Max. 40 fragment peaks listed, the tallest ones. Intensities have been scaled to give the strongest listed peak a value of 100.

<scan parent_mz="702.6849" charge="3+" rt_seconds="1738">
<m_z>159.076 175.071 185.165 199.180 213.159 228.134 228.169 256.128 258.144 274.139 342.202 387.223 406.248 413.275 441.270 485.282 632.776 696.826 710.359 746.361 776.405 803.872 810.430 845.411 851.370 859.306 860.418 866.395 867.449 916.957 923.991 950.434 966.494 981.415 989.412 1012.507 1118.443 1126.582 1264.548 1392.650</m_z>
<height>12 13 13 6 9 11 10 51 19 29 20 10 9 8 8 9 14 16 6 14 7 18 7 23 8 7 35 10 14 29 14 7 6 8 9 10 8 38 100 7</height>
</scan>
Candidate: SSVLLDVKPWDDETDMKK
Probability correct: 0.85
Not ruled out: SSVILDVKPWDDETDMKK, probability 0.15
Mods: none | Chemical formula: C92H148N22O32S | Calculated monoisotopic mass: 2105.0351 Da | Error: -1.0 ppm | Intensity explained: 67% | Bonds covered: 10 of 17 | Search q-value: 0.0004 | Neutral mass: 2105.033 Da | Order not fixed by the main ion series: P9-W10, D12-D15, M16-K18
Ions assigned, taking the likeliest candidate:
  406.248 y3
  866.395 y7
  981.415 y8
  1264.548 y10
  632.776 y10(2+)
  1392.650 y11
  696.826 y11(2+)
  746.361 y12(2+)
  803.872 y13(2+)
  860.418 y14(2+)
  916.957 y15(2+)
  966.494 y16(2+)
  175.071 b2
  274.139 b3
  387.223 b4
  256.128 b3-18
  185.165 internal VL-28
  213.159 internal VL
  228.169 internal VK
  342.202 internal LLD
  413.275 internal SVLL
  441.270 internal VLLD

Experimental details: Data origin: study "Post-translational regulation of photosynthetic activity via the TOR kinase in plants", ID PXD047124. Species sampled: Nicotiana benthamiana. Sample conditions: material: leaf; treatment: AZD-8055 (TOR inhibitor); dose: 10 µM. Protease for the digest: trypsin. Tandem mass spectra were obtained on Q Exactive by means of HCD fragmentation.